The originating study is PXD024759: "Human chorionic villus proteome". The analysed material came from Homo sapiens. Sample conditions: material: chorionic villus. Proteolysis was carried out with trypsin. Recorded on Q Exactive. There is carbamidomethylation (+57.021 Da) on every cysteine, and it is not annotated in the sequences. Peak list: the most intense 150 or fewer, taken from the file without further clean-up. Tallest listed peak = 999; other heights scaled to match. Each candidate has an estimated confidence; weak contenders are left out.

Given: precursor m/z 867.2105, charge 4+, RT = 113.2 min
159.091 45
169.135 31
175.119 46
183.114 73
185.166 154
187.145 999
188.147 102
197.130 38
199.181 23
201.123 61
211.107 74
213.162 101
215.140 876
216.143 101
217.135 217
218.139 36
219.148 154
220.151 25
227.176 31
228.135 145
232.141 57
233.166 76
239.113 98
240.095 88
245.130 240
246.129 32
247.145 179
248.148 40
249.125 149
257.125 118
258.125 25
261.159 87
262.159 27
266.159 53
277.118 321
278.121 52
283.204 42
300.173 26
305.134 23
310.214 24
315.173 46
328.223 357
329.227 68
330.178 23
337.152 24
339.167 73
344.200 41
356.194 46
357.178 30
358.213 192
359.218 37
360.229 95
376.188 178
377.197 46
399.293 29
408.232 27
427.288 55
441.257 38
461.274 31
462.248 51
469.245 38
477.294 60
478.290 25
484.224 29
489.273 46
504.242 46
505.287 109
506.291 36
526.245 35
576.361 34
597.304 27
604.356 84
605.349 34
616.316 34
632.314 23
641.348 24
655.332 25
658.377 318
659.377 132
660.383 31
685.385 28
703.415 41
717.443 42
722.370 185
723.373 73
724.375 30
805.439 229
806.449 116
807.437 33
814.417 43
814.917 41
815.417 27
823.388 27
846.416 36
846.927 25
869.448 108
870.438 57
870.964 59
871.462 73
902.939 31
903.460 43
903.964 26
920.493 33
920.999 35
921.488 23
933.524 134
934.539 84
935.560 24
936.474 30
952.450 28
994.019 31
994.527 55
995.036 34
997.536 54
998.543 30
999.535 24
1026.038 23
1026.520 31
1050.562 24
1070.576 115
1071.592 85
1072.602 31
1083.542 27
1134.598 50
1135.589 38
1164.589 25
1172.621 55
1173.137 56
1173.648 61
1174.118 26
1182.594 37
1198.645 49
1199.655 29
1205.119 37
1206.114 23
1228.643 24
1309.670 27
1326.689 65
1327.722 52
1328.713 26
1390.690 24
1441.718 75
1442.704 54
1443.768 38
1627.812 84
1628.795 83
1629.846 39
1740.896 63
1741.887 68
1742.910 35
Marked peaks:
175.119 → y1 +R
232.141 → y2 +G
526.245 → y4 +FM(+15.99)
722.370 → y6 +PV
869.448 → y7 +F
997.536 → y8 +K
1134.598 → y9 +H
1390.690 → y11 +QQ
846.416 → y13++ +WD
902.939 → y14++ +L
1026.038 → y16++ +FV
215.140 → b2 +TL
328.223 → b3 +L
427.288 → b4 +V
703.415 → b6 +FE
462.248 → y4-CH4SO
805.439 → y7-CH4SO
1198.645 → y10-CH4SO
1627.812 → y13-CH4SO
814.417 → y13-CH4SO++
1740.896 → y14-CH4SO
994.019 → y16-CH4SO++
197.130 → b2-H2O
310.214 → b3-H2O
685.385 → b6-H2O
187.145 → a2
339.167 → int. EVQ-H2O
344.200 → int. FPV
356.194 → int. VQQ
357.178 → int. EVQ
358.213 → int. PFL
360.229 → int. LVF
376.188 → int. VFE
408.232 → int. FLF
489.273 → int. LVFE
505.287 → int. PFLF
604.356 → int. PFLFV
159.091 → immonium W
188.147 → a2 isotope
216.143 → b2 isotope
329.227 → b3 isotope
359.218 → int. PFL isotope
506.291 → int. PFLF isotope
723.373 → y6 isotope
724.375 → y6 2nd isotope
806.449 → y7-CH4SO isotope
814.917 → y13-CH4SO++ isotope
815.417 → y13-CH4SO++ 2nd isotope
994.527 → y16-CH4SO++ isotope
995.036 → y16-CH4SO++ 2nd isotope
998.543 → y8 isotope
1199.655 → y10-CH4SO isotope
1741.887 → y14-CH4SO isotope
Leading candidate: TLLVFEVQQPFLFVLWDQQHKFPVFM(+15.99)GR
Certainty: probable, 90%
Alternative assignments: none
PTMs: oxidation on M26
Chemical formula: C168H245N39O39S
Explained intensity: 48%
Cleavages seen: 15 of 27
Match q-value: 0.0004
Source protein: Plasma protease C1 inhibitor (SERPING1, P05155)
Precursor neutral mass: 3464.813 Da
Residues whose order the peaks leave open: T1-L2, F5-E6, V7-L12, F13-V14, W16-D17, P23-V24, F25-M26